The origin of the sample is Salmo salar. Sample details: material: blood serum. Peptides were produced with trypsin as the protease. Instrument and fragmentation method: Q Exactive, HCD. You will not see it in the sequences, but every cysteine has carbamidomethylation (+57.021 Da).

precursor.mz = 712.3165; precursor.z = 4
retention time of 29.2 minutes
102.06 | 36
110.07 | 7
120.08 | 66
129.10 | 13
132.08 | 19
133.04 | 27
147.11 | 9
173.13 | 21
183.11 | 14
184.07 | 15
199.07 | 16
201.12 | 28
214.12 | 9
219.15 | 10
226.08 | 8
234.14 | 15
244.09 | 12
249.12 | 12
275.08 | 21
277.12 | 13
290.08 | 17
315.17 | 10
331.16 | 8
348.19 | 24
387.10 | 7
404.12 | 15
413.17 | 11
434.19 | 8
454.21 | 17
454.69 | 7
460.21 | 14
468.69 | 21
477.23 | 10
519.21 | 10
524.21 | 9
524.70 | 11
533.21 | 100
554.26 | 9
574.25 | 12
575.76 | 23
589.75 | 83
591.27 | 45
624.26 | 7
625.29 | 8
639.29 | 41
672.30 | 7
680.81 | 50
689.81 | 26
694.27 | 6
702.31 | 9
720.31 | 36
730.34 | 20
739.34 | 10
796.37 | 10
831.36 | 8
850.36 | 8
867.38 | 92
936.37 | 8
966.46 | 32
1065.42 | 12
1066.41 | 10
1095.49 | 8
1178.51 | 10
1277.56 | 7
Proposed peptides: {"GSHSHGMGGQEIVTVNCEVFENENSK": 0.99}
Monoisotopic mass: 2845.2396 Da; Precursor error: -0.9 ppm; Neutral mass: 2845.237 Da; Order not shown by the fragments: G1-M7, G8-Q10
Explained peaks:
102.06 | 36 = imm E
110.07 | 7 = imm H
120.08 | 66 = imm F
129.10 | 13 = y1-H2O+
132.08 | 19 = ?
133.04 | 27 = imm C(cam)
147.11 | 9 = y1+
173.13 | 21 = internal VT-CO
183.11 | 14 = internal VT-H2O
184.07 | 15 = ?
199.07 | 16 = ?
201.12 | 28 = internal VT
214.12 | 9 = internal VN
219.15 | 10 = ?
226.08 | 8 = internal EN-H2O
234.14 | 15 = y2+
244.09 | 12 = internal EN
249.12 | 12 = internal FE-CO
275.08 | 21 = internal NC
277.12 | 13 = internal FE
290.08 | 17 = internal CE
315.17 | 10 = internal TVN
331.16 | 8 = y3-NH3+
348.19 | 24 = y3+
387.10 | 7 = ?
404.12 | 15 = internal NCE
413.17 | 11 = ?
434.19 | 8 = y7++
454.21 | 17 = ?
454.69 | 7 = ?
460.21 | 14 = b14+++
468.69 | 21 = b10++
477.23 | 10 = y4+
519.21 | 10 = ?
524.21 | 9 = b11-H2O++
524.70 | 11 = b11-NH3++
533.21 | 100 = b11++
554.26 | 9 = ?
574.25 | 12 = y5-NH3+
575.76 | 23 = ?
589.75 | 83 = b12++
591.27 | 45 = y5+
624.26 | 7 = ?
625.29 | 8 = ?
639.29 | 41 = b13++
672.30 | 7 = ?
680.81 | 50 = b14-H2O++
689.81 | 26 = b14++
694.27 | 6 = b7+
702.31 | 9 = y6-H2O+
720.31 | 36 = y6+
730.34 | 20 = b15-H2O++
739.34 | 10 = b15++
796.37 | 10 = b16++
831.36 | 8 = ?
850.36 | 8 = y7-NH3+
867.38 | 92 = y7+
936.37 | 8 = b10+
966.46 | 32 = y8+
1065.42 | 12 = b11+
1066.41 | 10 = ?
1095.49 | 8 = y9+
1178.51 | 10 = b12+
1277.56 | 7 = b13+